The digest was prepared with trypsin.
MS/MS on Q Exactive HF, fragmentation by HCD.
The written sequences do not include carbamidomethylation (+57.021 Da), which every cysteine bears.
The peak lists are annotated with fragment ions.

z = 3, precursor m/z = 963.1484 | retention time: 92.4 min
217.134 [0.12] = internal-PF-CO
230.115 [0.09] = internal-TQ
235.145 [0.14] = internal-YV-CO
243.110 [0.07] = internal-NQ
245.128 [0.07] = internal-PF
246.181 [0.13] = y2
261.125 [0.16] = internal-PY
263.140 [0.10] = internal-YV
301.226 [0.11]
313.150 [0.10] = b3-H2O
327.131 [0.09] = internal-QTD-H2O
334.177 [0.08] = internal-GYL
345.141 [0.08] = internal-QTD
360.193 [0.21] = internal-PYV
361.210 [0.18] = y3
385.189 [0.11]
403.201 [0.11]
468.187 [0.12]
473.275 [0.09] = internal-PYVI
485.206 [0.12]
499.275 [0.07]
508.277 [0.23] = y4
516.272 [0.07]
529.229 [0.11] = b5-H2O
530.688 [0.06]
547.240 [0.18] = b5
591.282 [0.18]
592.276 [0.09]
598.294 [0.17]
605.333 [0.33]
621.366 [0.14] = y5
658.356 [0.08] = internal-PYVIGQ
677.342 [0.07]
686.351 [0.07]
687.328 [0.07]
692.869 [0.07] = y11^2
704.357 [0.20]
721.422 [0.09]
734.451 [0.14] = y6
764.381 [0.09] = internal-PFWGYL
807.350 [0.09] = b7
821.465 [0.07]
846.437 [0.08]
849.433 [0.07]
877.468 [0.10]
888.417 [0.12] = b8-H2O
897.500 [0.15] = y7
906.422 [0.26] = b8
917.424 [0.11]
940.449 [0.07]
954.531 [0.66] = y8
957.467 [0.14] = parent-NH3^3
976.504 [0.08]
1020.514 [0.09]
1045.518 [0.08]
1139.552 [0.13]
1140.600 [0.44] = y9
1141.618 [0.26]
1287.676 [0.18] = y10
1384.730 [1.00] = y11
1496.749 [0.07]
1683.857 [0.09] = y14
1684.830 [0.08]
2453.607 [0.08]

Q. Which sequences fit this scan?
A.
* TTQTDPYVIGQGNQPFWGYLLFDVK: 99%

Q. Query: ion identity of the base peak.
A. m/z 1384.730 is assigned as y11, that is, the last 11 residues (PFWGYLLFDVK), charge 1+.

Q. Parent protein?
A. Uncharacterized protein (PBR_1732, D8DW11), residues 276 to 300.